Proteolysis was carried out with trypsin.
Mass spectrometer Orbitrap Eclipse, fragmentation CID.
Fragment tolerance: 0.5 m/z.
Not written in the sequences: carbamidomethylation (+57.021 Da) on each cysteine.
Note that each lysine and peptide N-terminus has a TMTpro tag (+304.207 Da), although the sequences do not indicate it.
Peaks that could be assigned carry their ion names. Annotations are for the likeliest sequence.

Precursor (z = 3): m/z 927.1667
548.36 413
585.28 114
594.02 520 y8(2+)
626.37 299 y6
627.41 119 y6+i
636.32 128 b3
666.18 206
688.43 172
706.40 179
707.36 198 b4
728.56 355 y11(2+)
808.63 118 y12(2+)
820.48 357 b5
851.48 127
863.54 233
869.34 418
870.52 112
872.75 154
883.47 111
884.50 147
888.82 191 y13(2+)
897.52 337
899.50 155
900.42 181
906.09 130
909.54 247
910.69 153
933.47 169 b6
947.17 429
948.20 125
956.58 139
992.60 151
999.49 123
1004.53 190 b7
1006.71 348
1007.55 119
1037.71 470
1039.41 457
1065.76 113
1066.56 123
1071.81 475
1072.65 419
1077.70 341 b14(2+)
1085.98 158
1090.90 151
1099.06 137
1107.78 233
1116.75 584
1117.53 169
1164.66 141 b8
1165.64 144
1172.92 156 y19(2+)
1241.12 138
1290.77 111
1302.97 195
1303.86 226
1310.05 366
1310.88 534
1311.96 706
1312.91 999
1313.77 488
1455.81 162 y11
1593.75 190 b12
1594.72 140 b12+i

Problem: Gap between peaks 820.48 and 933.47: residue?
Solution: The spacing of 112.99 matches leucine or isoleucine (L/I), whose residue mass is 113.08.

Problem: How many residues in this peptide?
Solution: 20 residues.

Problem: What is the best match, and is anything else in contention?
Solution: MAEALLACCPGDQKPGILAR
Assignment confidence: near certain

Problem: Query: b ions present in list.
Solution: b3, b4, b5, b6, b7, b8, b12 and b14.

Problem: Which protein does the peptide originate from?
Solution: Nesprin-3 (SYNE3, Q6ZMZ3), residues 67 to 86.

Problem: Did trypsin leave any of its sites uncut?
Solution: It has none.

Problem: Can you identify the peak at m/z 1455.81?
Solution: Peak at m/z 1455.81, assigned y11: the last 11 residues (PGDQKPGILAR), charge 1+.